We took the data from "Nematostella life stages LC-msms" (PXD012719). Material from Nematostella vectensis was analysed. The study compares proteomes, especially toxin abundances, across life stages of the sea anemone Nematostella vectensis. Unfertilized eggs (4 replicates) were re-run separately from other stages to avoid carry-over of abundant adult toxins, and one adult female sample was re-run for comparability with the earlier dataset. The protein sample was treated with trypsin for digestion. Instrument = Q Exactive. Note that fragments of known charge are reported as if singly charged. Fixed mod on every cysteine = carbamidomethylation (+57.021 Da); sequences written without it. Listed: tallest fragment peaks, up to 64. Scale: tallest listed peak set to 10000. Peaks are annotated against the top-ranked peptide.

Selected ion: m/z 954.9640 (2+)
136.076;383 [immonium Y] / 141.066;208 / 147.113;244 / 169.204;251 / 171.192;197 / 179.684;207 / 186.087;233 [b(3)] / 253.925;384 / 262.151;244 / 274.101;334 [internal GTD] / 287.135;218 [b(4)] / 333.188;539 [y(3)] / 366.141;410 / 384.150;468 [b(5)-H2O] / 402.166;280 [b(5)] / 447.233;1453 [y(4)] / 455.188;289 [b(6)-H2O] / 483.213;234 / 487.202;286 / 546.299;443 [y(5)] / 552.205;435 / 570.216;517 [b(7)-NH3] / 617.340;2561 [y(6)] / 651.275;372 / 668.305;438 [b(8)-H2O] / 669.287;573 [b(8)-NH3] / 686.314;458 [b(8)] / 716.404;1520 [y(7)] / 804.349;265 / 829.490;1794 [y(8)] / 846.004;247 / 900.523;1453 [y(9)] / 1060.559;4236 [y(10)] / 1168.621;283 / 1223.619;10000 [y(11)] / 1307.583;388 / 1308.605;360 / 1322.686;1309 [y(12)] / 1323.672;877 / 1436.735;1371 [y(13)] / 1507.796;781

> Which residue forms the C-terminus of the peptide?
Arginine, R.

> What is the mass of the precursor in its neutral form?
It is 1907.913 Da, since (m/z − 1.00728) × 2 gives that value.

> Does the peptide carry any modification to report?
No reportable modification.

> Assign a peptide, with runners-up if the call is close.
#1 GAGTDANVYCALVAVNGTR: high

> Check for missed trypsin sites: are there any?
Missed cleavages: none.

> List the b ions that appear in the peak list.
b3, b4, b5 and b8.

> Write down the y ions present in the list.
y3, y4, y5, y6, y7, y8, y9, y10, y11, y12 and y13.

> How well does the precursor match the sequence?
Against the calculated m/z of 954.9653, the error is -1.3 ppm.